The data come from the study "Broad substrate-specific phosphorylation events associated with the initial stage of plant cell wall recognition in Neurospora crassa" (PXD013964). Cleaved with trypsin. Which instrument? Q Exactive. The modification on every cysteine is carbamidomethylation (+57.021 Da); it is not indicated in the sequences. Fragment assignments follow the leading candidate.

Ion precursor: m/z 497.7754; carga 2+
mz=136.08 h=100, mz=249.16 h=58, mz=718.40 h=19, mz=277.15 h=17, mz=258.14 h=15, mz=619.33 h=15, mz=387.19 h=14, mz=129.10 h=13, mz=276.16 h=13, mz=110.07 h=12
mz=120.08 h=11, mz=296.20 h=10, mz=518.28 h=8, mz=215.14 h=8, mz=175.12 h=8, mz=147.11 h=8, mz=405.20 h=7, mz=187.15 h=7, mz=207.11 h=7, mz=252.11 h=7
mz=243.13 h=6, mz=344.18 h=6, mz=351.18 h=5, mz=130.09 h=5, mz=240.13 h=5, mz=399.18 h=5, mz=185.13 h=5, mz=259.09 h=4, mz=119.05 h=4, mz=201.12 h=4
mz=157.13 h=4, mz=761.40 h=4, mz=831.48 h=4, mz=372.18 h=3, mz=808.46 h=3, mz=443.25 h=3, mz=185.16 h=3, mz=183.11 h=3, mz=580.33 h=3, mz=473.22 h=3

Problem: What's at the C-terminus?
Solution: Lysine, i.e. K.

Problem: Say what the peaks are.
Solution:
| m/z | ion |
|---|---|
| 129.10 | y1-H2O |
| 130.09 | y1-NH3 |
| 136.08 | imm. Y |
| 147.11 | y1 |
| 183.11 | internal VT-H2O |
| 187.15 | internal TL-CO |
| 201.12 | internal VT |
| 215.14 | internal TL |
| 243.13 | internal LE |
| 249.16 | a2 |
| 258.14 | y2-H2O |
| 259.09 | internal EE |
| 276.16 | y2 |
| 277.15 | b2 |
| 344.18 | internal TLE |
| 372.18 | internal LEE |
| 387.19 | y3-H2O |
| 405.20 | y3 |
| 443.25 | internal VTLE |
| 473.22 | internal TLEE |
| 518.28 | y4 |
| 619.33 | y5 |
| 718.40 | y6 |
| 831.48 | y7 |

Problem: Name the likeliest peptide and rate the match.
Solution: YLVTLEEK
Assignment confidence: confident, 99%

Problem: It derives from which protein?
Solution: Uncharacterized protein (NCU09222, Q7S3A0), residues 100 to 107.

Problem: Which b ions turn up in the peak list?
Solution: b2.